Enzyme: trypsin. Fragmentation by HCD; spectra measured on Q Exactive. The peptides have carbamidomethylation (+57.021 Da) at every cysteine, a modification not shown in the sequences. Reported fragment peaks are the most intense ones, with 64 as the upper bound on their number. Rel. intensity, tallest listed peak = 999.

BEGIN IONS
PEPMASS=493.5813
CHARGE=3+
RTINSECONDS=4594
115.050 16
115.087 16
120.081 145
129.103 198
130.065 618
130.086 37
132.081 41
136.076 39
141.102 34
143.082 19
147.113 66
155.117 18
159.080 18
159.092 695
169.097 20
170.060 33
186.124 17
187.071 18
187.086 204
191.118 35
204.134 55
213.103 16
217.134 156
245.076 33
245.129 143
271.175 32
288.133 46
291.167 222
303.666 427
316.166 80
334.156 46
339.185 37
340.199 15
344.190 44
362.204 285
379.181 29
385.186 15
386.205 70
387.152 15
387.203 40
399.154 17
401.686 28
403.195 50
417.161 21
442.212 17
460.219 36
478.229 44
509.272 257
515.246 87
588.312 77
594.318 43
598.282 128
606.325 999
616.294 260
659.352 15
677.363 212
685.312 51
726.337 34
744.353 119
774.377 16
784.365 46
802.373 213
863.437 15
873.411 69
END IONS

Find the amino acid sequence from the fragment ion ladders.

The precursor appears at m/z 493.5813 with charge 3+; its neutral mass is 1477.722 Da.

y ions: C-terminus first, starting mass water plus a proton (19.018):
y1 147.113: +128.095 = K
y2 204.134: +57.021 = G
y3 291.167: +87.033 = S
y4 362.204: +71.037 = A
y5 509.272: +147.068 = F
y6 606.325: +97.053 = P
y7 677.363: +71.038 = A
y8 863.437: +186.074 = W
Gap from the last y ion to MH+: 615.29 = a gap, not read here

b series, N-terminal end first, starting from the mass of a proton (1.007):
b 271.175: +270.168 = a gap, not read here
b 386.205: +115.030 = D
b 515.246: +129.041 = E
b 616.294: +101.048 = T
b 802.373: +186.079 = W
b 873.411: +71.038 = A

These singly charged ions give only part of the sequence: [gap 270.168]DETWAPFASGK.

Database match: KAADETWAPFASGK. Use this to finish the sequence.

KAA accounts for the 270.168 gap (calc. 270.169).
Peptide mass: 1477.720 Da (calculated).

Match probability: 99%
Assigned peaks: 115.087 (internal AA-CO), 120.081 (immonium F), 129.103 (y1-H2O), 130.086 (y1-NH3), 141.102 (internal AP-CO), 143.082 (internal AA), 147.113 (y1), 159.092 (immonium W), 169.097 (internal AP), 186.124 (y2-H2O), 187.071 (internal AD), 204.134 (y2), 217.134 (internal PF-CO), 245.076 (internal DE), 245.129 (internal PF), 271.175 (b3), 288.133 (internal TW), 291.167 (y3), 303.666 (y6++), 316.166 (internal APF), 339.185 (y7++), 344.190 (y4-H2O), 362.204 (y4), 386.205 (b4), 387.152 (internal AADE), 387.203 (internal APFA), 401.686 (b7++), 403.195 (internal PFAS), 417.161 (internal ADET), 460.219 (internal PFASG), 509.272 (y5), 515.246 (b5), 588.312 (y6-H2O), 598.282 (b6-H2O), 606.325 (y6), 616.294 (b6), 659.352 (y7-H2O), 677.363 (y7), 774.377 (a7), 784.365 (b7-H2O), 802.373 (b7), 863.437 (y8), 873.411 (b8)